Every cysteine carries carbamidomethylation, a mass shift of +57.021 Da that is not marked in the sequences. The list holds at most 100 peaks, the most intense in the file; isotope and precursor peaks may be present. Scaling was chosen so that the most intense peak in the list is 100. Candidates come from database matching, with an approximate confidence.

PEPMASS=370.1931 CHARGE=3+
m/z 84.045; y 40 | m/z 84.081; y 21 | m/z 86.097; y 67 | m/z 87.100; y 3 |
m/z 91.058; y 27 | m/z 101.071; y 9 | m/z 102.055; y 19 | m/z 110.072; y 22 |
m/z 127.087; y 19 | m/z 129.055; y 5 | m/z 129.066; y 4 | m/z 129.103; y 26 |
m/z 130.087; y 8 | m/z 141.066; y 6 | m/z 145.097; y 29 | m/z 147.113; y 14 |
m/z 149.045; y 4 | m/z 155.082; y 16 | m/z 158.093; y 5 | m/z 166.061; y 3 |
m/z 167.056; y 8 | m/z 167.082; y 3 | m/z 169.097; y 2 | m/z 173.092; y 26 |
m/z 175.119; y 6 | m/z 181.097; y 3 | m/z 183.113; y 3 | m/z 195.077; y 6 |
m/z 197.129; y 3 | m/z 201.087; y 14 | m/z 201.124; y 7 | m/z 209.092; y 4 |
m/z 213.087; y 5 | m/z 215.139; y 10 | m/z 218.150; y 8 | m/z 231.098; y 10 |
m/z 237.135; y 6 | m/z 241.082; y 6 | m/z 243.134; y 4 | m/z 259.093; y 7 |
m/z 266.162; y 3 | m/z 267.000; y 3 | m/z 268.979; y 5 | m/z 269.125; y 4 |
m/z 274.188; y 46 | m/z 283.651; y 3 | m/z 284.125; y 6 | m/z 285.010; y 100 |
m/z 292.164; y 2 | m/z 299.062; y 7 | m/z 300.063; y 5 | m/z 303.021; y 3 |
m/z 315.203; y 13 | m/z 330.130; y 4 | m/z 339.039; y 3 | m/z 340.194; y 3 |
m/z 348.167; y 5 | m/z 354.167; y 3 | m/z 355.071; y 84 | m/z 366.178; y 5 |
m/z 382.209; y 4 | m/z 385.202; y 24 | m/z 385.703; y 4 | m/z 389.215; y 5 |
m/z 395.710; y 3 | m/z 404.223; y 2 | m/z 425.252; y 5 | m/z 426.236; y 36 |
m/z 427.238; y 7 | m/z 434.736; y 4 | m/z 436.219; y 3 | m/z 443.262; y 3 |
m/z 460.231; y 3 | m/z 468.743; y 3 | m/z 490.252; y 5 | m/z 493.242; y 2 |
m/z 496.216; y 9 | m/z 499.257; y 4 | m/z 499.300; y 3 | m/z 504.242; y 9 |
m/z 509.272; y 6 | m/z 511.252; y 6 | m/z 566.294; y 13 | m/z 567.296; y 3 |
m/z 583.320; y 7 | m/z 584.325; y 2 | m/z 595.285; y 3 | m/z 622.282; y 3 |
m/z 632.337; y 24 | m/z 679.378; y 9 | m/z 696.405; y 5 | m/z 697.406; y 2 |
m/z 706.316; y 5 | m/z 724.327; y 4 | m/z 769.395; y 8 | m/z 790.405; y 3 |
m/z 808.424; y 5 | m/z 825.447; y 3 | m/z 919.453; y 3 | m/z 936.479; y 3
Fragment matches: y1 147.113; b5 583.320; b5(2+) 292.164; b6 696.405; y1-H2O 129.103; y1-NH3 130.087; y2-NH3(2+) 149.045; y3-H3PO4 315.203; b5-NH3 566.294; b5-NH3(2+) 283.651; b6-NH3 679.378; immonium K-NH3 84.081; immonium L/I 86.097; immonium L/I iso1 87.100; b5-NH3 iso1 567.296; b5 iso1 584.325; b6 iso1 697.406
ID: KNPN(+0.98)KLVS(+79.97)K, 60%; KN(+0.98)PNKLVS(+79.97)K, 30%
The site of the modification is ambiguous.
Neutral mass: 1107.557 Da

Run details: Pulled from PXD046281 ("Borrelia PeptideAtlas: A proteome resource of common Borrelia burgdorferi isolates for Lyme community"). The sample is from Borreliella burgdorferi. Recorded for this sample: run type: fraction series; strain: B31-5A4; extract: total proteome, high pH reversed-phase fractionation; fraction: fraction 7.